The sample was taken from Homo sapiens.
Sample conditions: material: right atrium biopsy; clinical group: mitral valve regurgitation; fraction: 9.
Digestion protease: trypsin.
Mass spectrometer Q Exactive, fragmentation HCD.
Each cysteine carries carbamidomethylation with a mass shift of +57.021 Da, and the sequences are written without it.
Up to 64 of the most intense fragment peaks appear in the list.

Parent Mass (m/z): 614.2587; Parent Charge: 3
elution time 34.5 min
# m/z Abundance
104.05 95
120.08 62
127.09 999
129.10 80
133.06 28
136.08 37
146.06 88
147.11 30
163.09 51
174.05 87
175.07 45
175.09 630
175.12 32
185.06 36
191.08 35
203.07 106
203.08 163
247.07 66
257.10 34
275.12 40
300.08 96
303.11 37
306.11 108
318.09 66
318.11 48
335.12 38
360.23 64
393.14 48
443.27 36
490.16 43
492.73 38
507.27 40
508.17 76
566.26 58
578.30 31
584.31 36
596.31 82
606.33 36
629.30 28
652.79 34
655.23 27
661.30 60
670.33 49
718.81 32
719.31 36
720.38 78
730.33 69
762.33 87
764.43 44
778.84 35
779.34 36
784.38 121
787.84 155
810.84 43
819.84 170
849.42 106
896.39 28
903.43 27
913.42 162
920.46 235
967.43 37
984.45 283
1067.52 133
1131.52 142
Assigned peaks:
imm(M): 104.05
imm(F): 120.08
y1-H2O: 129.10
imm(Y): 136.08
y1: 147.11
DS-CO internal: 175.07
a2: 175.09
DS-H2O internal: 185.06
DS internal: 203.07
b2: 203.08
MD internal: 247.07
DSD-H2O internal: 300.08
DW[Trp->Kynurenin] internal: 306.11
DSD internal: 318.09
b3: 318.11
y3: 360.23
SDW[Trp->Kynurenin] internal: 393.14
y4-CH4SO: 443.27
y8^2: 492.73
y4: 507.27
DSDW[Trp->Kynurenin] internal: 508.17
y9^2: 566.26
y5-CH4SO: 606.33
y10-CH4SO^2: 629.30
y10-NH3^2: 652.79
y10^2: 661.30
y5: 670.33
y11^2: 718.81
y11^2+i: 719.31
y6-CH4SO: 720.38
y12-CH4SO^2: 730.33
y12^2: 762.33
y6: 784.38
y13-CH4SO^2: 787.84
y13-H2O^2: 810.84
y13^2: 819.84
y7-CH4SO: 849.42
y7-NH3: 896.39
y7: 913.42
y8-CH4SO: 920.46
y8-NH3: 967.43
y8: 984.45
y9-CH4SO: 1067.52
y9: 1131.52
ID: AMDSDW[Trp->Kynurenin]FAENYM[Oxidation]GRK, 90%
Modifications: oxidation to kynurenine on W6 and oxidation on M12 | Chemical formula: C78H113N21O27S2 | Cleavages seen: 12 of 14 | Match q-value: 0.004 | From protein: Trifunctional enzyme subunit beta, mitochondrial (HADHB, P55084) | Species: Homo sapiens